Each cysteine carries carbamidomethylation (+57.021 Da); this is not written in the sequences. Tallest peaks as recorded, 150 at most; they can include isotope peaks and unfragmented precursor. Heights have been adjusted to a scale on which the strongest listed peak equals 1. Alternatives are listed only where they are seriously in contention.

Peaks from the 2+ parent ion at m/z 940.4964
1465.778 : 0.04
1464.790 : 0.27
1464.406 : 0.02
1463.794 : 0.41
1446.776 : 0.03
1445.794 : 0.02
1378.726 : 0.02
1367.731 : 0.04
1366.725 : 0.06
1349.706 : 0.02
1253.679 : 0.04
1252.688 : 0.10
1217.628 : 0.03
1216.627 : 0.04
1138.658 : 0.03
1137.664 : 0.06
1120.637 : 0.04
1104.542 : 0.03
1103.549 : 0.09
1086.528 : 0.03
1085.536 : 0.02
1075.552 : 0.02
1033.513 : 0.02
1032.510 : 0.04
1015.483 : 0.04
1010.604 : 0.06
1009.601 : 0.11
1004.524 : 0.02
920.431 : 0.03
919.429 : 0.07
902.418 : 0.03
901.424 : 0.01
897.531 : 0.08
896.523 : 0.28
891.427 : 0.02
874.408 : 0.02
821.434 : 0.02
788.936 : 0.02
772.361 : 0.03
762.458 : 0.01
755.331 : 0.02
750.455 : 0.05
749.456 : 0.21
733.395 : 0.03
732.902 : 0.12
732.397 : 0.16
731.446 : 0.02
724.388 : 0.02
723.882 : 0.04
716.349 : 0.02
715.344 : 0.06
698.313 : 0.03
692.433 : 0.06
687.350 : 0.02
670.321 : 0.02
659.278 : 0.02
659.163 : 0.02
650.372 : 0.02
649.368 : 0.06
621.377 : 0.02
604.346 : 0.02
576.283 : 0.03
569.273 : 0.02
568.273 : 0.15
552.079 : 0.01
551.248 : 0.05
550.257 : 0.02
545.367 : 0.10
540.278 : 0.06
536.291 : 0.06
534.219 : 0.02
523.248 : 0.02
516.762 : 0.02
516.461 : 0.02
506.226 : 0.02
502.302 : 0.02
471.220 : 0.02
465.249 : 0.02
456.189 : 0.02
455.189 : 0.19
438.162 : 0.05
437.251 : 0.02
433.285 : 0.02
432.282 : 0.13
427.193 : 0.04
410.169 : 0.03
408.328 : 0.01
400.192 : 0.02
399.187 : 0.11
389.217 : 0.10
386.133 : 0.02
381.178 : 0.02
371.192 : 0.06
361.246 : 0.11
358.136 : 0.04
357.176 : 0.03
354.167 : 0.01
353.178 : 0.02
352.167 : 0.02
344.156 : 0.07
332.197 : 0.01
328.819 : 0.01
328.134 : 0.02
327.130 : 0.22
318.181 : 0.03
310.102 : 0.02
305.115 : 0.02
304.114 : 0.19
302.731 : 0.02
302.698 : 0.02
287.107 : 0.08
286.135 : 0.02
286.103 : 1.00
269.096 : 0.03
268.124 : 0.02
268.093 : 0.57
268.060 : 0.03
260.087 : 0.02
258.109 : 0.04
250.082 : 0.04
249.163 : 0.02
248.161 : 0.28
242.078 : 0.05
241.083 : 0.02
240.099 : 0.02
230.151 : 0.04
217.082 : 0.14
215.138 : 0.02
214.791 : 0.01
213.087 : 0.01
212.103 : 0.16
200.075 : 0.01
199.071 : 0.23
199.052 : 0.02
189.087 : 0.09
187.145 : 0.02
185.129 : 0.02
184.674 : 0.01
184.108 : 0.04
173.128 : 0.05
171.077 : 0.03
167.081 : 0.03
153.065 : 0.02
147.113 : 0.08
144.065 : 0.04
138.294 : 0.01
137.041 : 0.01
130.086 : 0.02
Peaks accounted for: 147.113 y1, 248.161 y2, 361.246 y3, 432.282 y4, 545.367 y5, 692.433 y6, 749.456 y7, 896.523 y8, 1009.601 y9, 1137.664 y10, 1252.688 y11, 1366.725 y12, 1463.794 y13, 732.397 y13^2, 788.936 y14^2, 217.082 b2, 304.114 b3, 130.086 y1-17, 230.151 y2-18, 731.446 y7-18, 1120.637 y10-17, 1349.706 y12-17, 1445.794 y13-18, 1446.776 y13-17, 723.882 y13-17^2, 199.071 b2-18, 286.103 b3-18, 399.187 b4-18, 189.087 a2, 184.108 int PN-28, 185.129 int LA, 187.145 int IT-28, 212.103 int PN, 215.138 int IT, 318.181 int LFG, 327.130 int PND, 332.197 int FLA, 352.167 int FGF, 357.176 int DQL, 358.136 int NDQ, 389.217 int QLF, 455.189 int PNDQ, 465.249 int LFGF, 471.220 int NDQL, 568.273 int PNDQL, 715.344 int PNDQLF, 200.075 b2-18 M+1, 249.163 y2 M+1, 287.107 b3-18 M+1, 305.115 b3 M+1, 328.134 int PND M+1, 400.192 b4-18 M+1, 433.285 y4 M+1, 456.189 int PNDQ M+1, 569.273 int PNDQL M+1, 716.349 int PNDQLF M+1, 724.388 y13-17^2 M+1, 732.902 y13^2 M+1, 750.455 y7 M+1, 897.531 y8 M+1, 1010.604 y9 M+1, 1138.658 y10 M+1, 1367.731 y12 M+1, 1464.790 y13 M+1
Call: DTSLPNDQLFGFLAITK
Certainty: confident, 99%
Modified residues: none
Calculated monoisotopic mass: 1878.9727 Da
Precursor error: +2.9 ppm
Intensity explained: 68%
Bonds covered: 15 of 16
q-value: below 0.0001
Source protein: PERMeable eggshell (perm-4, O44144)
Organism: Caenorhabditis elegans
Order not shown by the fragments: D1-T2

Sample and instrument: Organisms in this study: Caenorhabditis elegans and Homo sapiens. Proteins were proteolysed with trypsin. Instrument: Q Exactive HF (fragmentation by HCD).